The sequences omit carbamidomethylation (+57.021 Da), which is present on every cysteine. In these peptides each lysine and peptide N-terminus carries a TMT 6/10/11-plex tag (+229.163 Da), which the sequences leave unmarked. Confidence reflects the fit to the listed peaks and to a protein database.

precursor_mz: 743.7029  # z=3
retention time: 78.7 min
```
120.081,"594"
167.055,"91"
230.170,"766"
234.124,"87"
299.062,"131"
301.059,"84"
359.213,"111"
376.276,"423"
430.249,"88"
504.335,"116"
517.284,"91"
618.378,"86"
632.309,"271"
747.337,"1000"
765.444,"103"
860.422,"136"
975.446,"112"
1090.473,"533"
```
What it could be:
#1 EASDDLDDLNFFNQK - 99%
Mass error: -6.0 ppm | Intensity explained: 92% | Bonds covered: 12 of 14 | Organism: Danio rerio
Matched peaks:
* 376.276 = y(1)
* 504.335 = y(2)
* 618.378 = y(3)
* 765.444 = y(4)
* 359.213 = b(1)
* 430.249 = b(2)
* 517.284 = b(3)
* 632.309 = b(4)
* 747.337 = b(5)
* 860.422 = b(6)
* 975.446 = b(7)
* 1090.473 = b(8)
* 120.081 = imm. F
* 230.170 = tag ion

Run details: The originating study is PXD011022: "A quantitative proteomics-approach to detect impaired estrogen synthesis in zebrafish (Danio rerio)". Taxon: Danio rerio. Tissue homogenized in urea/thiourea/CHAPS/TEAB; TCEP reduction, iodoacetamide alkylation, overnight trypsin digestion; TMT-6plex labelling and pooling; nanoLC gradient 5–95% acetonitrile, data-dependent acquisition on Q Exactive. Recorded for this sample: material: testis; time: 21 days exposure. The peptides result from digestion with trypsin. Note that the instrument was Q Exactive.